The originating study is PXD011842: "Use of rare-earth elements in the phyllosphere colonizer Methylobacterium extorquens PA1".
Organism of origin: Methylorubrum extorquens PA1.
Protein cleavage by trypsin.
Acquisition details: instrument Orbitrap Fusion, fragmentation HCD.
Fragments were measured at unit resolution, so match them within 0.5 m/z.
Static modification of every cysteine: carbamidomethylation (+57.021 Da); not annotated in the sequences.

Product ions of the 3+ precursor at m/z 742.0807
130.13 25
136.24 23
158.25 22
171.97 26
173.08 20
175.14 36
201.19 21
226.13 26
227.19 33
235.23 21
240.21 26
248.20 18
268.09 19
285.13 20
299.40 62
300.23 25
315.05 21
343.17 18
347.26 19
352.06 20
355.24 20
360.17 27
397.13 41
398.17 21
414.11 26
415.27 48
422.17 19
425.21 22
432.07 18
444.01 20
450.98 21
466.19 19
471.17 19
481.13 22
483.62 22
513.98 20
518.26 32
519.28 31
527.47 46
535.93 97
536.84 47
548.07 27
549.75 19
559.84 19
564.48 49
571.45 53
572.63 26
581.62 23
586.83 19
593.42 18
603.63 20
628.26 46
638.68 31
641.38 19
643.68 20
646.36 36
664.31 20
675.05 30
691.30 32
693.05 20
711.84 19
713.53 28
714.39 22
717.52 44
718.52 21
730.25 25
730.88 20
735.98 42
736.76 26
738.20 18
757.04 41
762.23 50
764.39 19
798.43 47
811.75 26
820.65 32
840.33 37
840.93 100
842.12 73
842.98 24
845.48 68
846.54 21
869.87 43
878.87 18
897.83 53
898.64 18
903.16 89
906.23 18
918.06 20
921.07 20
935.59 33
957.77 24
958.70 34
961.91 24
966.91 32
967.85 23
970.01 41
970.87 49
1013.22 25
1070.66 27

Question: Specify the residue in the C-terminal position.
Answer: R, that is, arginine.

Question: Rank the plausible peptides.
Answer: GKVTEIVAVSIGPQQAQETLR
Confidence: 0.99

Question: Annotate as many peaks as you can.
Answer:
175.14,y1
285.13,b3
518.26,y4
535.93,y9(2+)
564.48,y10(2+)
628.26,b6
646.36,y5
664.31,y12(2+)
717.52,y6
718.52,y6 iso1
798.43,b8
845.48,y7
846.54,y7 iso1
970.87,y18(2+)
1070.66,y9

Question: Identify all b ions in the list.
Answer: b3, b6 and b8.